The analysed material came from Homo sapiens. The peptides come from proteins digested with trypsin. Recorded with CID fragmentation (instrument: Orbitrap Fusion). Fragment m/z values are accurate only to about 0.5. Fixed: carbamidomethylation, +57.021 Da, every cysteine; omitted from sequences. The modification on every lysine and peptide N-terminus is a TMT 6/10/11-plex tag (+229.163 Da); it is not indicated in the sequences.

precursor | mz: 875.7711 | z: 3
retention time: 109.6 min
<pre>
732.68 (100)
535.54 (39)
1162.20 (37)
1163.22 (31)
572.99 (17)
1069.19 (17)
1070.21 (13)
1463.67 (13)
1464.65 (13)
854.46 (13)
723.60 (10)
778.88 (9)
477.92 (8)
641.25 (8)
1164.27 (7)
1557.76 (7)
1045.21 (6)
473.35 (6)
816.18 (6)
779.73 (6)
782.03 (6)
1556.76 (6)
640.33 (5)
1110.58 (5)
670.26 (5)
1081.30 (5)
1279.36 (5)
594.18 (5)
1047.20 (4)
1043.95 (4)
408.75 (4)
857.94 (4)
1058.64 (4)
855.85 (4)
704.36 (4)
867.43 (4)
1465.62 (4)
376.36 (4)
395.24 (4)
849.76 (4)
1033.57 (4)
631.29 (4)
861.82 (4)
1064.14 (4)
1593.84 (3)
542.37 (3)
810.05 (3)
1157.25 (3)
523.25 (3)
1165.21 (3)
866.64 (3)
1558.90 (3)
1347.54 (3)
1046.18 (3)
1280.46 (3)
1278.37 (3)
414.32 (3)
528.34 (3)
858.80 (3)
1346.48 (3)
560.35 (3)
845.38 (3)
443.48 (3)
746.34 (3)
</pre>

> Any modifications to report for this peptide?
No.

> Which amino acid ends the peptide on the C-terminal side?
That is arginine (R).

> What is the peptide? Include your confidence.
- ALQNCCSVPSPLPPEDAGTGGLR (very high)

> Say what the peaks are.
ion	m/z
y8	746.34
y11	1069.19
y11²⁺	535.54
y13	1279.36
y13²⁺	640.33
y15	1463.67
y15²⁺	732.68
b5	816.18
b8	1162.20
b10	1346.48
b12	1556.76
b12²⁺	778.88
b7-H2O	1045.21
y15-H2O²⁺ or y15-NH3²⁺	723.60
y11 iso1	1070.21
b8 iso1	1163.22
y13 iso1	1280.46
y15 iso1	1464.65

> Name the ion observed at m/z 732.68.
m/z 732.68 represents y15²⁺, namely the last 15 residues (PSPLPPEDAGTGGLR), charge 2+.

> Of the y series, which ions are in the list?
y8, y11, y13 and y15.

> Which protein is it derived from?
Phostensin (PPP1R18, Q6NYC8), residues 392 to 414.

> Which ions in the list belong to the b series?
b5, b8, b10 and b12.